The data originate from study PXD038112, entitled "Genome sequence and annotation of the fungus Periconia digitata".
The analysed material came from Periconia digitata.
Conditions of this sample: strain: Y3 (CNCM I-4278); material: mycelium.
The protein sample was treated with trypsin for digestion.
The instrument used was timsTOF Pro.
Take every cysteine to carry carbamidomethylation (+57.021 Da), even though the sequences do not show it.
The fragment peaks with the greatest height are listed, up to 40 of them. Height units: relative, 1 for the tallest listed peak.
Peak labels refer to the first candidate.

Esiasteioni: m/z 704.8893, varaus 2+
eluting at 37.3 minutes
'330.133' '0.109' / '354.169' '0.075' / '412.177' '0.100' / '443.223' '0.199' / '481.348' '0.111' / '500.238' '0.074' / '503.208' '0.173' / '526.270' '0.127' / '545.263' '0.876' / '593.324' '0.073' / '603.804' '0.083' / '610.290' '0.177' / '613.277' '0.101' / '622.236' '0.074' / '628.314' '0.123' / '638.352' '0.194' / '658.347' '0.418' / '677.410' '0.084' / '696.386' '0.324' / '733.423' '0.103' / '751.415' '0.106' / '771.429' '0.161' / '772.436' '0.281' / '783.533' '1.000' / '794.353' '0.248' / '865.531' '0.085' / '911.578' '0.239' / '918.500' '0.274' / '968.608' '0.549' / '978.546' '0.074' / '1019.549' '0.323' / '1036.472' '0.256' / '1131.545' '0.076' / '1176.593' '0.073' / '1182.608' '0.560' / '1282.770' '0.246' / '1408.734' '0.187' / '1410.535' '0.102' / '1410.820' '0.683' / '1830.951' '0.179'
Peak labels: y5 (545.26) | b5 (638.35) | y6 (658.35) | prec-NH3++ (696.39) | b6-H2O (733.42) | y7 (771.43) | y8 (918.50) | y9 (1019.55) | y10 (1182.61)
Match: ILYTFLLPGSER, 0.99
Chemical formula: C67H105N15O18
Calculated monoisotopic mass: 1407.7762 Da
Matched intensity: 35%
Cleavages seen: 6 of 11
Organism: Periconia digitata
Order taken from the database: P8-R12